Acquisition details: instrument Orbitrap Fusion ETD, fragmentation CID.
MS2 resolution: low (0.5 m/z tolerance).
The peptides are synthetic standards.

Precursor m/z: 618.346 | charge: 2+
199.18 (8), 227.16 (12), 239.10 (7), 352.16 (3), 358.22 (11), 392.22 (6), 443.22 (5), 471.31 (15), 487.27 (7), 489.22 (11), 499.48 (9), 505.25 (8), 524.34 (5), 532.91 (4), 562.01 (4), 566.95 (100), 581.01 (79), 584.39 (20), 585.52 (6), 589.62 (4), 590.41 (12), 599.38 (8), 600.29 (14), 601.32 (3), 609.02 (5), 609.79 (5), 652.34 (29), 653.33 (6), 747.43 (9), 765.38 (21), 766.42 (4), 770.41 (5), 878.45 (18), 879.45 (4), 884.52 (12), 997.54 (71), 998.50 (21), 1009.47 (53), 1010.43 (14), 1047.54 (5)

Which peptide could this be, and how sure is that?
IIMILYHLYG
Chance of being right: 99%

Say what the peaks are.
199.18 a2, 227.16 b2, 239.10 y2, 352.16 y3, 358.22 b3, 443.22 a4, 471.31 b4, 489.22 y4, 499.48 b8++, 505.25 y8++, 562.01 y9++, 581.01 b9++, 584.39 b5, 585.52 b5 isotope, 652.34 y5, 653.33 y5 isotope, 747.43 b6, 765.38 y6, 766.42 y6 isotope, 878.45 y7, 879.45 y7 isotope, 884.52 b7, 997.54 b8, 998.50 b8 isotope, 1009.47 y8, 1010.43 y8 isotope